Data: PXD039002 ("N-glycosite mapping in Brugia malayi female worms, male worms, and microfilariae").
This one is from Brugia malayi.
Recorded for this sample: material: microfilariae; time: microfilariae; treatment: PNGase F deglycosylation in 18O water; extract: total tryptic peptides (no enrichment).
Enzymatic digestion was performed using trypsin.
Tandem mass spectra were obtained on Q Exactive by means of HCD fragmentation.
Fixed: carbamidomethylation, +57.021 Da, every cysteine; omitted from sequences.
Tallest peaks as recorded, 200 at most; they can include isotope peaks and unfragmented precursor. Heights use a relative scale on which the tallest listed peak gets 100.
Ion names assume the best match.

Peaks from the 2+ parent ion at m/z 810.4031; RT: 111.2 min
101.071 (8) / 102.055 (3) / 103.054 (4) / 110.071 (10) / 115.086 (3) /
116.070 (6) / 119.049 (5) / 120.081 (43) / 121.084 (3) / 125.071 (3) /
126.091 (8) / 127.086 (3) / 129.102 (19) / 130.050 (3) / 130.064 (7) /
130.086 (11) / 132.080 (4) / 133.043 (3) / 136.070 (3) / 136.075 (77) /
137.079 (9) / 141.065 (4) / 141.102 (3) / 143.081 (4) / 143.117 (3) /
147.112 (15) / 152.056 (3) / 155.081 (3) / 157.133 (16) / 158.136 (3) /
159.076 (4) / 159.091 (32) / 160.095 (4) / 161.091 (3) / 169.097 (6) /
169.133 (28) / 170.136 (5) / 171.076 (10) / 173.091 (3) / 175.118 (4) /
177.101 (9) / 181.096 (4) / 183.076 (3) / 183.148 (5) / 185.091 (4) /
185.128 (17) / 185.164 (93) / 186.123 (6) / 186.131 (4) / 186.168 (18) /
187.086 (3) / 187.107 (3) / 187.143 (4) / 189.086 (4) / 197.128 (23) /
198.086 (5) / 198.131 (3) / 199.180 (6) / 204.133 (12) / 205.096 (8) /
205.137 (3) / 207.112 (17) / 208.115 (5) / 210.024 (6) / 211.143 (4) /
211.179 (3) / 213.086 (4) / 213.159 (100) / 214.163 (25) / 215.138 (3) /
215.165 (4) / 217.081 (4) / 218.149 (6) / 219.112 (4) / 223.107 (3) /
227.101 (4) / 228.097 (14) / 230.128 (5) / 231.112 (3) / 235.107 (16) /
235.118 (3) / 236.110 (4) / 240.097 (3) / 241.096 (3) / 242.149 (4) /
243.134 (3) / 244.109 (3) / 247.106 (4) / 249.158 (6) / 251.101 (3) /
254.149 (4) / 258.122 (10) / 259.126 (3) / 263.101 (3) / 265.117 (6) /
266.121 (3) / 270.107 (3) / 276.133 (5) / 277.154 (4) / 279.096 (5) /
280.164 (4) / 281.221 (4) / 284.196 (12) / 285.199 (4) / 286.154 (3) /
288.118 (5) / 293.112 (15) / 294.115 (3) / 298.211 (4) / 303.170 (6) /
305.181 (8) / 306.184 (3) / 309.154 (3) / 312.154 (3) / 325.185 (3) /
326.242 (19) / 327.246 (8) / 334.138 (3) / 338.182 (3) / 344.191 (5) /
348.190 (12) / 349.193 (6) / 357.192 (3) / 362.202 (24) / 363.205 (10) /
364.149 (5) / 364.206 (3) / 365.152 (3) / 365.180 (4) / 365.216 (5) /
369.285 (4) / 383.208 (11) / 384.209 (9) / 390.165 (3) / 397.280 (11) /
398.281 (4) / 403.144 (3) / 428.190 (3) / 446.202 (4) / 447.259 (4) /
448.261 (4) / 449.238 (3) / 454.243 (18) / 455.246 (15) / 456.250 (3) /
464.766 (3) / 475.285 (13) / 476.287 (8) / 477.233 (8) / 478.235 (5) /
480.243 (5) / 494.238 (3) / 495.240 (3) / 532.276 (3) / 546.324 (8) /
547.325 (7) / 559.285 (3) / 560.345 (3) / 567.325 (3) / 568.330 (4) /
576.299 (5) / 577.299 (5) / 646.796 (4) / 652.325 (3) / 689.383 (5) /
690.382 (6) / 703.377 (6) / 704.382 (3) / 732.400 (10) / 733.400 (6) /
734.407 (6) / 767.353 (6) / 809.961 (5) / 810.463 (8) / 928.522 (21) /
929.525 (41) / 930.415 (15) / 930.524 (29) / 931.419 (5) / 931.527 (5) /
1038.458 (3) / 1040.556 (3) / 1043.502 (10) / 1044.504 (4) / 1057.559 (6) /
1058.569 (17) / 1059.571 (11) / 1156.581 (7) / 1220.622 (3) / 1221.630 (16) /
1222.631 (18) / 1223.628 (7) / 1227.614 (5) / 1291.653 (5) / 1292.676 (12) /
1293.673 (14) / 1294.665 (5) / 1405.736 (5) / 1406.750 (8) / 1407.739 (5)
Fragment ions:
147.112	y1 +K
218.149	y2 +A
365.216	y3 +F
480.243	y4 +D
652.325	y6 +TA
767.353	y7 +D
930.415	y8 +Y
1043.502	y9 +I
1156.581	y10 +L
1227.614	y11 +A
189.086	b2 +ST
577.299	b6
690.382	b7 +I
129.102	y1-H2O
130.086	y1-NH3
348.190	y3-NH3
171.076	b2-H2O
228.097	b3-H2O
446.202	b5-H2O
559.285	b6-H2O
161.091	a2
270.107	internal DTA-H2O
276.133	internal GFA
288.118	internal DTA
298.211	internal ALI
334.138	internal ADF
403.144	internal DTAD
120.081	imm F
136.075	imm Y
121.084	imm F+i
137.079	imm Y+i
349.193	y3-NH3+i
931.419	y8+i
1044.504	y9+i
Best match: STGFALIYDTADFAK, 0.99
Monoisotopic mass: 1618.7879 Da; Precursor error: +2.3 ppm; Intensity explained: 20%; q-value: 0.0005; Protein match: 40S ribosomal protein S24 (Bma-rps-24, A0A0J9XZV6); Residues: 70-84; Stretches of unproven order: S1-T2, G3-F4, T10-A11
Probable second peptide in the scan: IVIAYEPVWAIGTGK/2 at m/z 808.96, with y2 204.133, b2 213.159, y3 305.181, b3 326.242, y4 362.202, b4 397.280, y5 475.285, y6 546.324, b5 560.345, b6 689.383, y7 732.400, y9 928.522, y10 1057.559, y11 1220.622